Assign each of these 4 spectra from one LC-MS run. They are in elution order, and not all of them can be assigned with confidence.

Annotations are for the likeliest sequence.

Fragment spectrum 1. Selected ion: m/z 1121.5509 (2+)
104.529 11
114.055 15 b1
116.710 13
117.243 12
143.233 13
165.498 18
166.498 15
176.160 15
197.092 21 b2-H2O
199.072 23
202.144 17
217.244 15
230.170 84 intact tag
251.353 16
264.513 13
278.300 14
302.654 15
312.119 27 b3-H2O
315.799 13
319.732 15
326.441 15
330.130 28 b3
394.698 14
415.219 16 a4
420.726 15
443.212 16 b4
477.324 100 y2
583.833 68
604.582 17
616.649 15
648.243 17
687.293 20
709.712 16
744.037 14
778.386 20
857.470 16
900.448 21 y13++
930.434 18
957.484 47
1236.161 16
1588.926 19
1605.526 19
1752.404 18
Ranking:
1) (+42.01)-ATDISESSGADC(+57.02)K(+229.16)GDTK(+229.16) (confidence 75%)
2) anything else (confidence 25%)

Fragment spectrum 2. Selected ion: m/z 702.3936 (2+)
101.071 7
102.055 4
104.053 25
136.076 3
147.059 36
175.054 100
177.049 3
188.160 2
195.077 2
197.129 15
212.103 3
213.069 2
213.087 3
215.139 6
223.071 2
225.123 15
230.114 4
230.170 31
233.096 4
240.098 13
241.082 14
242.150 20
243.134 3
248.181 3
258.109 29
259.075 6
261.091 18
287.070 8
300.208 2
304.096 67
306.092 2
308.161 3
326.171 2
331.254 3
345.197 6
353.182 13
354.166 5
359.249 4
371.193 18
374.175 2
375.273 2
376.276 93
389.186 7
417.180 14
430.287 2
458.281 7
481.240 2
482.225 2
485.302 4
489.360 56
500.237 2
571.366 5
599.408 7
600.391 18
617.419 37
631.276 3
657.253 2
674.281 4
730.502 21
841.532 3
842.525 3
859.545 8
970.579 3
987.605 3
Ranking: no reliable match

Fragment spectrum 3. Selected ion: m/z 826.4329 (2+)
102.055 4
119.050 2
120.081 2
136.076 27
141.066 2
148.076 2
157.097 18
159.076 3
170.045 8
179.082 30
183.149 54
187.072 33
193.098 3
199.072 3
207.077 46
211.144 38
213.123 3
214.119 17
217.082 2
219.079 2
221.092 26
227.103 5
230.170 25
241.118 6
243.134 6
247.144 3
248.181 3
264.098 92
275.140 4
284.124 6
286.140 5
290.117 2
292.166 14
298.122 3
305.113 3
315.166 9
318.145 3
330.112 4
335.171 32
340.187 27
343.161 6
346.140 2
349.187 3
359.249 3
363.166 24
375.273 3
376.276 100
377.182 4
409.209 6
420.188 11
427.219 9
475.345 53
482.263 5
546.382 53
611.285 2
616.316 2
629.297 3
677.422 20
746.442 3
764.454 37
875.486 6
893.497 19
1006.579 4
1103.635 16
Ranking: unidentified

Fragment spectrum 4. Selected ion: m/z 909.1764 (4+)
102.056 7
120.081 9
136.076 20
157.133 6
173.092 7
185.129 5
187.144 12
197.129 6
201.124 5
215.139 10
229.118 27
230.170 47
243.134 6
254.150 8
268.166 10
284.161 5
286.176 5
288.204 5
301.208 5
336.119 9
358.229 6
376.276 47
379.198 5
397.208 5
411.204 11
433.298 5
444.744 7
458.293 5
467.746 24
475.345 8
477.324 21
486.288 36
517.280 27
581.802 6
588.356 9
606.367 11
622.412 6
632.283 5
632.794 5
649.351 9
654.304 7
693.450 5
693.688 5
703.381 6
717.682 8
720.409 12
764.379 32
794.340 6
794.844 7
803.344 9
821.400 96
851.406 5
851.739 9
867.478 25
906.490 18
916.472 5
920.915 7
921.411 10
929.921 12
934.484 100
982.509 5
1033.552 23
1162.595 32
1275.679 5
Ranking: unknown

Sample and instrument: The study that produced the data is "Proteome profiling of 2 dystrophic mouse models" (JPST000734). The material is from Mus musculus. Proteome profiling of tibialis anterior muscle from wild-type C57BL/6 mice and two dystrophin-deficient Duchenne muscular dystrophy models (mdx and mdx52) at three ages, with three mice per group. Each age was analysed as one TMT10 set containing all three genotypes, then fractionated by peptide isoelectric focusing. Sample details: strain: C57BL/6 background; material: tibialis anterior muscle; health: mixed: healthy and Duchenne muscular dystrophy models; time: 80 weeks of age; multiplexed genotypes: wild type, mdx, mdx52 (3 mice each); fraction: IEF fraction 07. Digest: trypsin. Fragmentation was carried out by HCD, with Q Exactive as the instrument.